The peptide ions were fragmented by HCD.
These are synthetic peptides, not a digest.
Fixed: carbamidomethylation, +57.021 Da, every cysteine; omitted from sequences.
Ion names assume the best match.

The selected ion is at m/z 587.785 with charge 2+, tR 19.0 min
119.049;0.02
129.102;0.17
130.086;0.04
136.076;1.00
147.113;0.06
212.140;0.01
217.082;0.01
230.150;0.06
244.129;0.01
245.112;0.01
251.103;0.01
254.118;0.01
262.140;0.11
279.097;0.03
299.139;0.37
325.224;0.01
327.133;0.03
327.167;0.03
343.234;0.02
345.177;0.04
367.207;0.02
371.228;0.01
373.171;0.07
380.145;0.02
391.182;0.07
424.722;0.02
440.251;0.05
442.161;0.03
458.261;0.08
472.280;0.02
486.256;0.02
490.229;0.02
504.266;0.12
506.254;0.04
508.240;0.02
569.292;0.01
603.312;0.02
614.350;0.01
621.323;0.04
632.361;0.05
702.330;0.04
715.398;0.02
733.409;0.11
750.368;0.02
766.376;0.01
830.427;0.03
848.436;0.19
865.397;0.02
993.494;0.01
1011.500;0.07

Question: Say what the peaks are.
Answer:
| m/z | ion |
|---|---|
| 129.102 | y1-H2O |
| 130.086 | y1-NH3 |
| 136.076 | imm. Y |
| 147.113 | y1 |
| 212.140 | internal TK-H2O |
| 217.082 | internal DT |
| 230.150 | internal TK |
| 244.129 | y2-H2O |
| 245.112 | y2-NH3 |
| 251.103 | internal YD-CO |
| 262.140 | y2 |
| 279.097 | internal YD |
| 299.139 | a2 |
| 325.224 | internal TKI-H2O |
| 327.133 | b2 |
| 327.167 | internal DTK-H2O |
| 343.234 | internal TKI |
| 345.177 | internal DTK |
| 367.207 | y6^2+ |
| 371.228 | internal KIE |
| 373.171 | y3-H2O |
| 380.145 | internal YDT |
| 391.182 | y3 |
| 424.722 | y7^2+ |
| 442.161 | b3 |
| 458.261 | internal DTKI |
| 472.280 | internal TKIE |
| 486.256 | y4-H2O |
| 504.266 | y4 |
| 506.254 | y8^2+ |
| 508.240 | internal YDTK |
| 614.350 | y5-H2O |
| 632.361 | y5 |
| 715.398 | y6-H2O |
| 733.409 | y6 |
| 766.376 | b6-H2O |
| 830.427 | y7-H2O |
| 848.436 | y7 |
| 993.494 | y8-H2O |
| 1011.500 | y8 |

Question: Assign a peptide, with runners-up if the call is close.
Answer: YYDTKIEDK
Certainty: near certain

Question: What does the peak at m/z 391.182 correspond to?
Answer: You are looking at y3 at m/z 391.182, which corresponds to the last 3 residues (EDK), charge 1+.

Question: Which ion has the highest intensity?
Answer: It is imm. Y at m/z 136.076: the immonium ion of tyrosine.

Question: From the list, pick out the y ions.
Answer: y1, y2, y3, y4, y5, y6, y7 and y8.

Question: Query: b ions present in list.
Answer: b2 and b3.